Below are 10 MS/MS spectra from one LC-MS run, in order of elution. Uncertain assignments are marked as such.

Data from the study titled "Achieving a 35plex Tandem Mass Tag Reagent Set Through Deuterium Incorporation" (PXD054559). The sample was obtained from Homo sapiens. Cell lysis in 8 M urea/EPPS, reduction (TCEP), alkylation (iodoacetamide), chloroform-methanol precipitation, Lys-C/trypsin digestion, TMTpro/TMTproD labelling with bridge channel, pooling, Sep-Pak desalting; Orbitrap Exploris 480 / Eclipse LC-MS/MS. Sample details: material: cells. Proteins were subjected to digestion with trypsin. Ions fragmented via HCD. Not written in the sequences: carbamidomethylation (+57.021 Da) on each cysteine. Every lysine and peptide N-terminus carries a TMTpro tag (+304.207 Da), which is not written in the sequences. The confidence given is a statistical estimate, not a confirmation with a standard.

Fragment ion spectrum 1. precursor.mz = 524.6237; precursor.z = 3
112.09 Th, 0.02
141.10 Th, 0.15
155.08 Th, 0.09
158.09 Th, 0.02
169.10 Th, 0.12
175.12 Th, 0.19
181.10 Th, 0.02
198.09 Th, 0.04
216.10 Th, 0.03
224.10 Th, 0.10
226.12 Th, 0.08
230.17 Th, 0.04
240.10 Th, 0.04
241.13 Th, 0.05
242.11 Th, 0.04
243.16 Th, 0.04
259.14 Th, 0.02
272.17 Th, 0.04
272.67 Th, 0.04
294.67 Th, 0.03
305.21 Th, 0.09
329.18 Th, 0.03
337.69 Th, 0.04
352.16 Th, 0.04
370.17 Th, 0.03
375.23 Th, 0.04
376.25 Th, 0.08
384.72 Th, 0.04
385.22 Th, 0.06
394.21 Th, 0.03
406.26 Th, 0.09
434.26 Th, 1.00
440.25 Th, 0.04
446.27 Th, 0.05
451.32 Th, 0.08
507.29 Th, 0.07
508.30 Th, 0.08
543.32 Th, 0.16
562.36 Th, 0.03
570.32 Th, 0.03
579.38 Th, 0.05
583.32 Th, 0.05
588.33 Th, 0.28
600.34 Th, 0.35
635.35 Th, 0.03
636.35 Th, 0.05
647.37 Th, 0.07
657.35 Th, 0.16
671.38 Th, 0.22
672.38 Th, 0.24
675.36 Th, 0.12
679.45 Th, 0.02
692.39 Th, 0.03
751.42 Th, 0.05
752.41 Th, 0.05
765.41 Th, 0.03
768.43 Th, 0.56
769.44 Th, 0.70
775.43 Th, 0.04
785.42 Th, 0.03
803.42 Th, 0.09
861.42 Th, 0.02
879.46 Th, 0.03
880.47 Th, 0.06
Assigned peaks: 434.26 (b1); 769.44 (y8 iso1); 768.43 (y8); 600.34 (y6); 588.33 (b3); 672.38 (y7 iso1); 671.38 (y7); 175.12 (y1); 543.32 (y5); 657.35 (b4-H2O); 141.10 (int. PA-CO); 675.36 (b4); 169.10 (int. PA); 224.10 (int. PGS-H2O); 155.08 (int. PG); 803.42 (b5); 406.26 (a1); 305.21 (cleaved tag); 226.12 (int. QP); 647.37 (a4); 880.47 (y9-NH3 iso1); 385.22 (y8^2 iso1); 446.27 (y4); 583.32 (y6-NH3); 272.67 (y5^2 iso1); 384.72 (y8^2); 198.09 (int. SQ-H2O); 272.17 (y5^2); 375.23 (y3); 242.11 (int. PGS); 775.43 (a5); 370.17 (int. PGSQ); 785.42 (b5-H2O); 879.46 (y9-NH3); 570.32 (b3-H2O); 216.10 (int. SQ); 394.21 (int. PAGPA); 158.09 (y1-NH3); 112.09 (imm R-NH3)
Best candidate: EPGSQPAGPASLR as its M+1 isotope
Est. probability: 0.99
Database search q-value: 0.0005
Neutral mass: 1570.849 Da (M+1 peak)
Residues whose order the peaks leave open: P2-G3, S11-L12

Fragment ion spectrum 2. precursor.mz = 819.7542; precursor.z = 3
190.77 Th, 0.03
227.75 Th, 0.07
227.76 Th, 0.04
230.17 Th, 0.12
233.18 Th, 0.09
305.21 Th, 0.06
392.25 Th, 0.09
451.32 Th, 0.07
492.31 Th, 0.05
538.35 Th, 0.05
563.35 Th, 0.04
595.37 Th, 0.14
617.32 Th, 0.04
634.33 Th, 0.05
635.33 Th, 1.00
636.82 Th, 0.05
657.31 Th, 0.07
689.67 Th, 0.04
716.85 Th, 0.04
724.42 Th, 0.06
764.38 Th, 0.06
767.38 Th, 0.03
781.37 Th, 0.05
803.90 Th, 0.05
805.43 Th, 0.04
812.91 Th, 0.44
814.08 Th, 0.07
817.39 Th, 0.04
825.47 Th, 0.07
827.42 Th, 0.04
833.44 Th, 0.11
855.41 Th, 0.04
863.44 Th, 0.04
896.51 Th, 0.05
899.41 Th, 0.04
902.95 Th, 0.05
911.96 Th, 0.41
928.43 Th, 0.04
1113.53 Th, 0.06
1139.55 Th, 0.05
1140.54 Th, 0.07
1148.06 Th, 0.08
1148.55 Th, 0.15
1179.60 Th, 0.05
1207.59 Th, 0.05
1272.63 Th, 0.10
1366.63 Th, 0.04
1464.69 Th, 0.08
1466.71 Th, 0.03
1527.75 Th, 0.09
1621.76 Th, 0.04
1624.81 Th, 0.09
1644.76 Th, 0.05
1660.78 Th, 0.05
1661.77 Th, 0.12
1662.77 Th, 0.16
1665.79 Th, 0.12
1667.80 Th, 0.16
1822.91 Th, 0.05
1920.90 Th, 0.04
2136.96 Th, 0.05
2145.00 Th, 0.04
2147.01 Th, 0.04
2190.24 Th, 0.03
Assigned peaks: 635.33 (b3); 812.91 (y13^2); 911.96 (y15^2); 595.37 (y3); 833.44 (b5); 1272.63 (y9); 392.25 (b1); 1527.75 (y12); 1624.81 (y13); 814.08 (parent-NH3^3); 451.32 (y1); 825.47 (y5); 724.42 (y4); 305.21 (cleaved tag); 764.38 (y12^2); 896.51 (y6); 1822.91 (y15); 902.95 (y15-H2O^2); 492.31 (a2); 636.82 (y9^2); 538.35 (y2); 803.90 (y13-H2O^2); 863.44 (y14^2); 1920.90 (y16-NH3); 617.32 (b3-H2O)
Best candidate: SQDPTPPSAPQEATEGSK with a sodium ion in place of a proton (+21.982 Da); the site is not settled
Est. probability: 0.90
Neutral mass: 2456.241 Da

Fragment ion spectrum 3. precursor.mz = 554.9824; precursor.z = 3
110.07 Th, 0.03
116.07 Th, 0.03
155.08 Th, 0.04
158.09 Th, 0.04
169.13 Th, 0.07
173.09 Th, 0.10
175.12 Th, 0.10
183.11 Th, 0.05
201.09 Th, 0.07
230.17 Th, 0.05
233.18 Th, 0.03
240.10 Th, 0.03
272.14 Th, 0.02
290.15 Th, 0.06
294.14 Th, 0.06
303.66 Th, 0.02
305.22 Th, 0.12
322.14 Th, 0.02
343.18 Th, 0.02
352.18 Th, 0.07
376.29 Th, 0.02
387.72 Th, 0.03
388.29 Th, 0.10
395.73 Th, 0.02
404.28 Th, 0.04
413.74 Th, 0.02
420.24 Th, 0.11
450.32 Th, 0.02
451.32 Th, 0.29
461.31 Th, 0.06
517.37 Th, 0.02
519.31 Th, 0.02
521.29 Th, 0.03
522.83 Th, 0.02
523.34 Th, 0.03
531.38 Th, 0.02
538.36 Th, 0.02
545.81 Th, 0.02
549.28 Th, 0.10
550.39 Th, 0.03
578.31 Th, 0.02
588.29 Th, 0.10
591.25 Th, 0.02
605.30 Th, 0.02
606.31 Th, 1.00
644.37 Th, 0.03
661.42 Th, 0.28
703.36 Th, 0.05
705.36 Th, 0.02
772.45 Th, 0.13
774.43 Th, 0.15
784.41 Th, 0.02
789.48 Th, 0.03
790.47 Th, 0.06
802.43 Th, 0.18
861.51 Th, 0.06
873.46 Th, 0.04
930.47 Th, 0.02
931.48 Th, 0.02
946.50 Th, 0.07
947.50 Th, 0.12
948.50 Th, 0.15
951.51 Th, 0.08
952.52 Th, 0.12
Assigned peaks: 606.31 (b3); 451.32 (y1); 661.42 (y3); 802.43 (b5); 774.43 (a5); 772.45 (y4-H2O); 305.22 (cleaved tag); 420.24 (b1); 173.09 (int. AE-CO); 549.28 (b2); 588.29 (b3-H2O); 201.09 (int. AE); 861.51 (y5); 790.47 (y4); 703.36 (b4); 873.46 (b6); 155.08 (int. GP); 550.39 (y2); 521.29 (a2); 395.73 (y4^2); 784.41 (b5-H2O); 578.31 (a3)
Best candidate: DEGPVAEQ(-nh3)VK
Est. probability: 0.40
Other possibilities: another sequence or form (prob. 0.60)
Neutral mass: 1661.925 Da

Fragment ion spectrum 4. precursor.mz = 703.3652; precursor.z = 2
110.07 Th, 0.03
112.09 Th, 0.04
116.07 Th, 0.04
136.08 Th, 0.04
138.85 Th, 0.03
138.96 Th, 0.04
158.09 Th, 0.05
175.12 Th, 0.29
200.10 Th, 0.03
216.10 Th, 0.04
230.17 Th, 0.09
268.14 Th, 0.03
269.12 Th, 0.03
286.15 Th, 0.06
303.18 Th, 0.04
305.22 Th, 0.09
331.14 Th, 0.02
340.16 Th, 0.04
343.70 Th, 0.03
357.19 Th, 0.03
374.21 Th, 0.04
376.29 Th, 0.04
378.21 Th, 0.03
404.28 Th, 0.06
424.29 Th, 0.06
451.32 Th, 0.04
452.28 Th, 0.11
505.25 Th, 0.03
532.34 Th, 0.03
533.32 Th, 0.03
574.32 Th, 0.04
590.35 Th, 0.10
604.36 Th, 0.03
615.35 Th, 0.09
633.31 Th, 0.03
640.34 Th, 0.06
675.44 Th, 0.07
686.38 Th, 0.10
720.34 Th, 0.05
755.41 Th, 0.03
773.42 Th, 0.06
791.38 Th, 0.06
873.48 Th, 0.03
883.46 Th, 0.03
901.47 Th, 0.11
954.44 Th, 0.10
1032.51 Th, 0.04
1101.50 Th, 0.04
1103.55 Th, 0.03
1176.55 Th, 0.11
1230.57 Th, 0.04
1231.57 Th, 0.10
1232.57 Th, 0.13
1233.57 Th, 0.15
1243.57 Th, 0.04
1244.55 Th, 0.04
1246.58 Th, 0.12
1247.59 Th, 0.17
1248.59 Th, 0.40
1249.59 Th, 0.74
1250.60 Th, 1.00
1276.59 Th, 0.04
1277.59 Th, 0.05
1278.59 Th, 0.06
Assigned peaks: 175.12 (y1); 452.28 (b1); 901.47 (b5); 686.38 (b3); 954.44 (y8); 305.22 (cleaved tag); 615.35 (b2); 791.38 (y7); 286.15 (y2-NH3); 773.42 (b4); 424.29 (a1); 720.34 (y6); 158.09 (y1-NH3); 136.08 (imm Y); 1032.51 (b6); 303.18 (y2); 112.09 (imm R-NH3); 374.21 (y3); 633.31 (y5); 883.46 (b5-H2O); 1103.55 (b7); 755.41 (b4-H2O); 505.25 (y4); 357.19 (y3-NH3); 873.48 (a5); 331.14 (int. QMA)
Best candidate: FYASQMAQR
Est. probability: 0.99
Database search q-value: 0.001
Neutral mass: 1404.716 Da
Residues whose order the peaks leave open: none

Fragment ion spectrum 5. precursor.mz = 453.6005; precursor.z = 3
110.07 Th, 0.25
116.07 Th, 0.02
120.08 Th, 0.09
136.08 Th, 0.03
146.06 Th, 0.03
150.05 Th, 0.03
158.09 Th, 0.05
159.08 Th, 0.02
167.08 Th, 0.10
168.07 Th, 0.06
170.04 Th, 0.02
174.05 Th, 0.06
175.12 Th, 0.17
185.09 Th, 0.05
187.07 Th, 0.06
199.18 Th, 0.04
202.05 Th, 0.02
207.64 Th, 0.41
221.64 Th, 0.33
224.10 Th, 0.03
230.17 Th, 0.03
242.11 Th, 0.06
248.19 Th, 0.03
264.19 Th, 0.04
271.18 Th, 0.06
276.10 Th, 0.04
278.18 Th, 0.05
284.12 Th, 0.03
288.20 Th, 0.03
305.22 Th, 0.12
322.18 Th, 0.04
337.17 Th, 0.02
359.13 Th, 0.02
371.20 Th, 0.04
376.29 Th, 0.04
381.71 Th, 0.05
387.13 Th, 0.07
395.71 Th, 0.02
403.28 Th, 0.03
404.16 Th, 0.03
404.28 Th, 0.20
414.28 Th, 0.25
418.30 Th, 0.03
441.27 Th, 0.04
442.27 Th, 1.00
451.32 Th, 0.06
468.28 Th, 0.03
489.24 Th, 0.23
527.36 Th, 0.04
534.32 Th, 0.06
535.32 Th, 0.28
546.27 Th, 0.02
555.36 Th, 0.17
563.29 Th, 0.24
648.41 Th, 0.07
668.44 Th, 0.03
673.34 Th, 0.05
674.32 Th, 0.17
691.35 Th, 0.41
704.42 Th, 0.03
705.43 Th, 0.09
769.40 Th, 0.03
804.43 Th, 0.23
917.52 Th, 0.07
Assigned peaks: 442.27 (b1); 691.35 (y5); 221.64 (b1^2); 414.28 (a1); 110.07 (imm H); 563.29 (y4); 804.43 (y6); 489.24 (y3-NH3); 175.12 (y1); 674.32 (y5-NH3); 555.36 (b2); 305.22 (cleaved tag); 917.52 (y7); 271.18 (y2-NH3); 278.18 (b2^2); 158.09 (y1-NH3); 276.10 (int. GW(diox)); 527.36 (a2); 668.44 (b3); 288.20 (y2); 404.16 (int. QGW(diox)); 546.27 (y4-NH3)
Best candidate: HLLQGW(diox)LR
Est. probability: 0.90
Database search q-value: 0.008
Neutral mass: 1357.780 Da
Residues whose order the peaks leave open: G5-W6

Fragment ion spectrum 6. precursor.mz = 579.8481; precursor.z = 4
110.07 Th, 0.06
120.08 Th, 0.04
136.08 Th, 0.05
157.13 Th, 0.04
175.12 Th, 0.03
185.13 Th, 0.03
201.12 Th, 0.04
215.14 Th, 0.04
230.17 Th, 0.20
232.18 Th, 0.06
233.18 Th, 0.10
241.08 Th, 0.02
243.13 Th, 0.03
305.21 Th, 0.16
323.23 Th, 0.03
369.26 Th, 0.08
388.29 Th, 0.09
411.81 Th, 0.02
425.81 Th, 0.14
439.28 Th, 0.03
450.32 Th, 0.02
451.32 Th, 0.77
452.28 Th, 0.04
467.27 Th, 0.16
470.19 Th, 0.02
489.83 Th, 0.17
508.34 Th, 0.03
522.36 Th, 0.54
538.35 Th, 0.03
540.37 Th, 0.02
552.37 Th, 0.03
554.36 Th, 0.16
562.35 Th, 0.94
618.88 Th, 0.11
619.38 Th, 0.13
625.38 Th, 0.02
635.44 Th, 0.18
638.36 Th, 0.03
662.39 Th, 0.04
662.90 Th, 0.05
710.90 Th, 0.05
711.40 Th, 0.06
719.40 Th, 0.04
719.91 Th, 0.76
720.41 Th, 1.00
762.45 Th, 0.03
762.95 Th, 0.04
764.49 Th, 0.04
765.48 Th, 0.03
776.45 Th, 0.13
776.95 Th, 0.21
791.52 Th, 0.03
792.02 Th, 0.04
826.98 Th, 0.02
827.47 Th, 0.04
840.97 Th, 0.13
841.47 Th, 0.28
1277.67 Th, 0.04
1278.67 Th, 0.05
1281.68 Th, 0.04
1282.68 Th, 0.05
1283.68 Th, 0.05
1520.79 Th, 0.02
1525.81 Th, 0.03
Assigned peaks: 720.41 (b7^2 iso1); 451.32 (y1); 719.91 (b7^2); 522.36 (y2); 841.47 (b9^2 iso1); 776.95 (b8^2 iso1); 635.44 (y3); 489.83 (b3^2); 305.21 (cleaved tag); 554.36 (b4^2); 425.81 (b2^2); 840.97 (b9^2); 776.45 (b8^2); 619.38 (b5^2 iso1); 618.88 (b5^2); 369.26 (b1^2); 711.40 (b7-H2O^2 iso1); 710.90 (b7-H2O^2); 662.90 (b6^2 iso1); 157.13 (int. LA-CO); 662.39 (b6^2); 764.49 (y4); 215.14 (int. LE-CO); 243.13 (int. LE); 185.13 (int. LA)
Best candidate: KLQEESDLELAK as its M+1 isotope
Est. probability: 0.99
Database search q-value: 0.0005
Neutral mass: 2315.363 Da (M+1 peak)
Residues whose order the peaks leave open: none

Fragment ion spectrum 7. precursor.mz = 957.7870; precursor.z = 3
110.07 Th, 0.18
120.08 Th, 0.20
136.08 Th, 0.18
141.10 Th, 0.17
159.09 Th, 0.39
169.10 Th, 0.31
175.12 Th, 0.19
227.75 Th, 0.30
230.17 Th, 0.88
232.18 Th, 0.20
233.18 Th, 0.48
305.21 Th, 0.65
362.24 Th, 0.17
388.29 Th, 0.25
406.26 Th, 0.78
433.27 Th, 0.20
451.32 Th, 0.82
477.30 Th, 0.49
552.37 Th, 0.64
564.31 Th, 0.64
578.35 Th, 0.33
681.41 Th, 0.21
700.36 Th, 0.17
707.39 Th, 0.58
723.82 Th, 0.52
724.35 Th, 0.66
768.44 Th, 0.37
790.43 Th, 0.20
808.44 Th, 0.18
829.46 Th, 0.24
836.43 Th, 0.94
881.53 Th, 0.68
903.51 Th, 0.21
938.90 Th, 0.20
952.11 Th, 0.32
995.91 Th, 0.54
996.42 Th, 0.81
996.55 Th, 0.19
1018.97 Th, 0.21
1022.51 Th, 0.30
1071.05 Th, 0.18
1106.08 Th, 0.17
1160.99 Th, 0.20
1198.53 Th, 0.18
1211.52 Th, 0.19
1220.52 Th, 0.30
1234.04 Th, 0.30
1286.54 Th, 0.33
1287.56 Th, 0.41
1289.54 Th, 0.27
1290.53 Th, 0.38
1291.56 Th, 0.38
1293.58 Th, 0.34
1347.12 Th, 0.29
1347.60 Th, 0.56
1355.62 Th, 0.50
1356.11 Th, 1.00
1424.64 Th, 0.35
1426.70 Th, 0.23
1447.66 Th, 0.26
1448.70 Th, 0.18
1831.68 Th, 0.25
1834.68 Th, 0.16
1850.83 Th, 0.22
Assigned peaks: no ion series assigned
Best candidate: unassigned
Neutral mass: 2870.339 Da

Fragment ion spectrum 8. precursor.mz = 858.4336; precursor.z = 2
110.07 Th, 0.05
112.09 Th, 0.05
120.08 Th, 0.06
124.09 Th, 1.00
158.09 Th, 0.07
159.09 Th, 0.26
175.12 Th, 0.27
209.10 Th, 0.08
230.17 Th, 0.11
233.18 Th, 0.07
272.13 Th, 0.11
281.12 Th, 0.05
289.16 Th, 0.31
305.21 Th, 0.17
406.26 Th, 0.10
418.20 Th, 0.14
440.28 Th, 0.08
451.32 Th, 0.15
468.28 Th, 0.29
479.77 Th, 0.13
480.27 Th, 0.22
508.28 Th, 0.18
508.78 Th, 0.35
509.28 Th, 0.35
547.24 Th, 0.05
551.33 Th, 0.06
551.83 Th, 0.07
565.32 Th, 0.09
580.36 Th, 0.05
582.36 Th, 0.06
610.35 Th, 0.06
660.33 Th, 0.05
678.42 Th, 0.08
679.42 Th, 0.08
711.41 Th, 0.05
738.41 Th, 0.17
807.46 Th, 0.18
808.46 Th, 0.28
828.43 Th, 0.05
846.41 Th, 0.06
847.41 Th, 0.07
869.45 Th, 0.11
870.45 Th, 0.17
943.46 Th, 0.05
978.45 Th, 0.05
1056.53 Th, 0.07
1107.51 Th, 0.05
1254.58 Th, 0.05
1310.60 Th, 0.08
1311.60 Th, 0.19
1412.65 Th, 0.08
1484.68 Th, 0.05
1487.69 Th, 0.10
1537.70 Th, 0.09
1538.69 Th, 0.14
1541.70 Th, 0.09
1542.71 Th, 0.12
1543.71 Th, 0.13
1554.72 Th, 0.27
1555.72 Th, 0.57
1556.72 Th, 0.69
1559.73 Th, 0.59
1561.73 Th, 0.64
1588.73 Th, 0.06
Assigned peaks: 289.16 (y2); 175.12 (y1); 159.09 (imm W); 870.45 (b5 iso1); 305.21 (cleaved tag); 738.41 (b4); 418.20 (y3); 272.13 (y2-NH3); 869.45 (b5); 406.26 (b1); 847.41 (y6 iso1); 158.09 (y1-NH3); 610.35 (b3); 582.36 (a3); 120.08 (imm F); 846.41 (y6); 660.33 (y5); 547.24 (y4); 112.09 (imm R-NH3)
Best candidate: TGFQMWLEENR as its M+1 isotope
Est. probability: 0.99
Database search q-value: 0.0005
Neutral mass: 1714.853 Da (M+1 peak)
Residues whose order the peaks leave open: G2-F3

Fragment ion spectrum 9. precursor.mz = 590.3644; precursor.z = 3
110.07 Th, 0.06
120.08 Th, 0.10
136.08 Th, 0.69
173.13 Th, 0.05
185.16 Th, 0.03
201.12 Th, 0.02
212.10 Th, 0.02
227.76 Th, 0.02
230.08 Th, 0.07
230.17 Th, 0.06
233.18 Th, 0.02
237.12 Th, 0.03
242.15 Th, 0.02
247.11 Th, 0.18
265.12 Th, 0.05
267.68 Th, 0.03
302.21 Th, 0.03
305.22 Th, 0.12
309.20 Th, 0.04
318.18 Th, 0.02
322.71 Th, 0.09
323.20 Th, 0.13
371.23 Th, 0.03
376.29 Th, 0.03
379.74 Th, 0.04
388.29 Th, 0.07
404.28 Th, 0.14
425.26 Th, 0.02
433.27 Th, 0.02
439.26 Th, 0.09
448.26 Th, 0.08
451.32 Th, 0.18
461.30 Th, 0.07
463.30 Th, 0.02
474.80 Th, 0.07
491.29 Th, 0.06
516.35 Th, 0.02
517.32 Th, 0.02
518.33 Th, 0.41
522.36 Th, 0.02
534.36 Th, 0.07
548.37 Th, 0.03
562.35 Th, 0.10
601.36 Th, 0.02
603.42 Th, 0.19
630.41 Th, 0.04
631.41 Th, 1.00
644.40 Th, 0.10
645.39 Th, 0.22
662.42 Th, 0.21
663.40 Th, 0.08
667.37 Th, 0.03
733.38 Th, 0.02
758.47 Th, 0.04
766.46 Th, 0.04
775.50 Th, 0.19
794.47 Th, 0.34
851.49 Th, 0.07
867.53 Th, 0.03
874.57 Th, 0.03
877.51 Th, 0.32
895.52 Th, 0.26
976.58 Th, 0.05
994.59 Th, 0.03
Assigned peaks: 631.41 (b4); 136.08 (imm Y); 518.33 (b3); 794.47 (b5); 877.51 (b6-H2O); 895.52 (b6); 645.39 (y3-NH3); 662.42 (y3); 603.42 (a4); 775.50 (y4); 451.32 (y1); 247.11 (int. YT-H2O); 404.28 (b1); 323.20 (y3-NH3^2); 305.22 (cleaved tag); 644.40 (y3-H2O); 322.71 (y3-H2O^2); 534.36 (y2); 461.30 (b2); 173.13 (int. TV-CO); 265.12 (int. YT); 976.58 (b7-H2O); 758.47 (y4-NH3); 379.74 (y4-NH3^2); 994.59 (b7); 867.53 (a6); 376.29 (a1); 874.57 (y5); 267.68 (y2^2); 237.12 (int. YT-CO); 201.12 (int. TV); 516.35 (y2-H2O); 212.10 (int. QT(-h2o)); 242.15 (int. LQ)
Best candidate: VGGIYTVLQT(-h2o)K
Est. probability: 0.85
Other possibilities: another sequence or form (prob. 0.15)
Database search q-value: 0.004
Neutral mass: 1768.071 Da
Residues whose order the peaks leave open: none

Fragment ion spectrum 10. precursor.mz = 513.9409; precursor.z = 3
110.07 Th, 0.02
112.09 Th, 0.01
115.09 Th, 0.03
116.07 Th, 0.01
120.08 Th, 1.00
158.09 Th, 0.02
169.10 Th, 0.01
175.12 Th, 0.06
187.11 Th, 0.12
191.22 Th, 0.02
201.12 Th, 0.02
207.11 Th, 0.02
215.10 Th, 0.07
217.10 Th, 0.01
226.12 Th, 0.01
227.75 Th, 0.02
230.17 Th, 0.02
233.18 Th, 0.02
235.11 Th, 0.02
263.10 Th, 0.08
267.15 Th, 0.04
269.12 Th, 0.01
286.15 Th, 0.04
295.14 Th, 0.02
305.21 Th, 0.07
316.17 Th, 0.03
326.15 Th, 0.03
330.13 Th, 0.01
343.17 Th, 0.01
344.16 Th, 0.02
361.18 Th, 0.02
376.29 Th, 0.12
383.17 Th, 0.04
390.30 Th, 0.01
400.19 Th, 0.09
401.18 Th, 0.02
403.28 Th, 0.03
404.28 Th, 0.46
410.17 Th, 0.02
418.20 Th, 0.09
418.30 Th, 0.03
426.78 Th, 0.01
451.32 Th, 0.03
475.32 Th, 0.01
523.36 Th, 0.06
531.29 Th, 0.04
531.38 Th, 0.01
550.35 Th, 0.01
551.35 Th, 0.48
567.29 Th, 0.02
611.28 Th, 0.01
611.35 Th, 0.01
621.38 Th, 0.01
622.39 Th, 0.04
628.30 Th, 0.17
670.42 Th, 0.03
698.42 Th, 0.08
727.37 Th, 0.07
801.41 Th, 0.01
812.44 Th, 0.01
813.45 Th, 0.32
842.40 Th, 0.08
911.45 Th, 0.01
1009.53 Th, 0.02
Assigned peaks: 120.08 (imm F); 551.35 (b2); 404.28 (b1); 813.45 (b4); 628.30 (y6); 376.29 (a1); 187.11 (int. DV-CO); 418.20 (y4); 400.19 (y4-H2O); 842.40 (y8); 698.42 (b3); 263.10 (int. FD); 305.21 (cleaved tag); 215.10 (int. DV); 727.37 (y7); 175.12 (y1); 523.36 (a2); 531.29 (y5); 286.15 (y2-H2O); 267.15 (int. FF-CO); 670.42 (a3); 410.17 (int. FFD); 235.11 (int. FD-CO); 158.09 (y1-NH3); 1009.53 (b6); 401.18 (y4-NH3); 361.18 (y3); 295.14 (int. FF); 344.16 (y3-NH3); 343.17 (y3-H2O); 112.09 (imm R-NH3); 611.28 (y6-NH3)
Best candidate: VFFDVD(-h2o)IGGER
Est. probability: 0.90
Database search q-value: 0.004
Neutral mass: 1538.801 Da
Residues whose order the peaks leave open: G9-E10